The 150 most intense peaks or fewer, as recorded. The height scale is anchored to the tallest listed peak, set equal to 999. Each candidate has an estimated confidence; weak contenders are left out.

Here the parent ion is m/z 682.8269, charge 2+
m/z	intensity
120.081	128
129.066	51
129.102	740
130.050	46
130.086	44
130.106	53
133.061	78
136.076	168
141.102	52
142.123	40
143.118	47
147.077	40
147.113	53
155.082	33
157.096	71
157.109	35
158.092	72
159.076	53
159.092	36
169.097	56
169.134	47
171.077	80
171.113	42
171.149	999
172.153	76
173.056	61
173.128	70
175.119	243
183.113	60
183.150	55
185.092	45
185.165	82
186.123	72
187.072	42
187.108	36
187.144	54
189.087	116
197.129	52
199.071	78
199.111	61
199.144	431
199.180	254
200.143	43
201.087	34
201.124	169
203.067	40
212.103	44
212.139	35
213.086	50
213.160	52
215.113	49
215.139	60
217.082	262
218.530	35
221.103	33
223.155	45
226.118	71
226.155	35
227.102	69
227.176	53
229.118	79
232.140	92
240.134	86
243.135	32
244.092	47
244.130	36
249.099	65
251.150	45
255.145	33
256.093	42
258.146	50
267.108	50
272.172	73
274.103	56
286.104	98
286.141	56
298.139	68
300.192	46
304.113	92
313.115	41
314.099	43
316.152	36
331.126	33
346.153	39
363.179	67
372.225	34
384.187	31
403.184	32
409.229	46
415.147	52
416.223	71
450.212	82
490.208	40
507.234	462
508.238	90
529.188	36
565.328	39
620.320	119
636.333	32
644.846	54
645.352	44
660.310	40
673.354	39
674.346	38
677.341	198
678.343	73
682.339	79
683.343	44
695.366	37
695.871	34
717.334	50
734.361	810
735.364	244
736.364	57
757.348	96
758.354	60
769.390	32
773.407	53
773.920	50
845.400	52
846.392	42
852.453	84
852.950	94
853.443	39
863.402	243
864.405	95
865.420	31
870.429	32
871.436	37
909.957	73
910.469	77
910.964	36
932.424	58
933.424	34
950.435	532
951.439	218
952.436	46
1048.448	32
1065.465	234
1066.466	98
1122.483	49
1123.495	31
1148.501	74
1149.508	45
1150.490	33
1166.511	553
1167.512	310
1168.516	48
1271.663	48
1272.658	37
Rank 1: VVTDSEGGIGSMGR
Estimated confidence: 0.99
Calculated mass: 1363.6402 Da
Mass error: -0.7 ppm
Share of listed intensity explained: 61%
Cleavages seen: 12 of 13
Observed mass: 1363.639 Da
Fragment assignments:
143.12: int. GI-CO
157.11: y(1)-H2O
158.09: y(1)-NH3
159.08: int. EG-CO
171.11: int. GI
171.15: a(2)
172.15: a(2) isotope
173.13: int. VT-CO
175.12: y(1)
183.11: int. VT-H2O
187.07: int. EG
189.09: int. TD-CO
199.07: int. TD-H2O
199.14: b(2)
201.12: int. VT
203.07: int. DS
215.11: y(2)-NH3
217.08: int. TD
232.14: y(2)
240.13: int. IGS-H2O
244.09: int. EGG
256.09: int. SEG-H2O
258.15: int. IGS
274.10: int. SEG
286.10: int. TDS-H2O
298.14: int. VTD-H2O
300.19: b(3)
304.11: int. TDS
316.15: int. VTD
331.13: int. SEGG
346.15: y(3)-NH3
363.18: y(3)
403.18: int. VTDS
450.21: y(4)
490.21: y(5)-NH3
507.23: y(5)
508.24: y(5) isotope
620.32: y(6)
660.31: y(7)-NH3
677.34: y(7)
678.34: y(7) isotope
717.33: y(8)-NH3
734.36: y(8)
735.36: y(8) isotope
736.36: y(8) 2nd isotope
845.40: y(9)-H2O
863.40: y(9)
864.41: y(9) isotope
932.42: y(10)-H2O
933.42: y(10)-H2O isotope
950.44: y(10)
951.44: y(10) isotope
952.44: y(10) 2nd isotope
1065.47: y(11)
1066.47: y(11) isotope
1148.50: y(12)-H2O
1149.51: y(12)-H2O isotope
1166.51: y(12)
1167.51: y(12) isotope
1168.52: y(12) 2nd isotope

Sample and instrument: Recorded for this sample: organism: Alternaria alternata; material: resting conidia. The protein sample was treated with trypsin for digestion. Spectra from Q Exactive.